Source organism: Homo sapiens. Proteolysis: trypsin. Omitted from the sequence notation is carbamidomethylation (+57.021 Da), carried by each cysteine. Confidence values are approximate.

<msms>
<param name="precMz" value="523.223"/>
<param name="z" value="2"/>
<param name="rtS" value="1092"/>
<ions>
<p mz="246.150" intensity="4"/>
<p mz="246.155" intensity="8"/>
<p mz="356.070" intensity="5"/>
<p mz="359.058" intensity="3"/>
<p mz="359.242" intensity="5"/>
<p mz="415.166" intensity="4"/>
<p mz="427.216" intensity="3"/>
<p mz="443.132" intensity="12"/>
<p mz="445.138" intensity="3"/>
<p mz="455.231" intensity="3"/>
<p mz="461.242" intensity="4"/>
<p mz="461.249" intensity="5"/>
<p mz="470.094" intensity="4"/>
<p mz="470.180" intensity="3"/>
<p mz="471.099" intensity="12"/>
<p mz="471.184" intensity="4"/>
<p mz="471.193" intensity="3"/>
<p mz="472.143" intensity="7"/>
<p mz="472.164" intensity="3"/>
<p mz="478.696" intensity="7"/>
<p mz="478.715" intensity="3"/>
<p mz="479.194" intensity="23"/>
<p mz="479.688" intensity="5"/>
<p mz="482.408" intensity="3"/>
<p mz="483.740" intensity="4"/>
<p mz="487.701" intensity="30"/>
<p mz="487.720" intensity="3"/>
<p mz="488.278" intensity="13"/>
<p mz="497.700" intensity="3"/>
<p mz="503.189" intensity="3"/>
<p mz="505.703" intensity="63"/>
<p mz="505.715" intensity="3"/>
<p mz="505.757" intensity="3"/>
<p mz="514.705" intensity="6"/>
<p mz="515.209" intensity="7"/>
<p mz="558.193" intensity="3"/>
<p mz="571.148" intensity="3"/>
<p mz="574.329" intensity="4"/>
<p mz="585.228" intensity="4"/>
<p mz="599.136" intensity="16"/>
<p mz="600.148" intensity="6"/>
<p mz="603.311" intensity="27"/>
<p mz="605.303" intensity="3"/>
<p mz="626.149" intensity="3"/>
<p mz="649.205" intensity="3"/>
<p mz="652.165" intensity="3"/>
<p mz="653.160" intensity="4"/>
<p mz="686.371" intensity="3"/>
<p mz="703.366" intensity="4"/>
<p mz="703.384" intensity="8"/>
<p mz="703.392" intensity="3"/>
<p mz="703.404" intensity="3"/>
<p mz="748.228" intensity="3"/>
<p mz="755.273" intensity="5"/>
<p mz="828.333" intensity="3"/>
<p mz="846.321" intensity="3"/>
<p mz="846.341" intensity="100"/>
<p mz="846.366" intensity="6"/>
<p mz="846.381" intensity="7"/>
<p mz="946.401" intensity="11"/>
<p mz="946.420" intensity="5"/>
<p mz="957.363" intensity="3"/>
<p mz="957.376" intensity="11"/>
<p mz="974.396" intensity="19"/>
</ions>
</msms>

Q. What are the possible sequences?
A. AQY[+79.9663]DELAR
Confidence in the match: 99%

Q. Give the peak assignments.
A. 846.341 -> y6+, 487.701 -> y7++, 603.311 -> y5+, 479.194 -> y7-NH3++, 974.396 -> y7+, 488.278 -> y4+, 443.132 -> b3+, 957.376 -> y7-NH3+, 246.155 -> y2+, 515.209 -> prec-NH3++ isotope, 478.696 -> y7-H2O++, 514.705 -> prec-NH3++, 359.242 -> y3+, 415.166 -> y6-NH3++, 828.333 -> y6-H2O+

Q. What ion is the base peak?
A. m/z 846.341 is due to y6+, that is, the last 6 residues (YDELAR), charge 1+.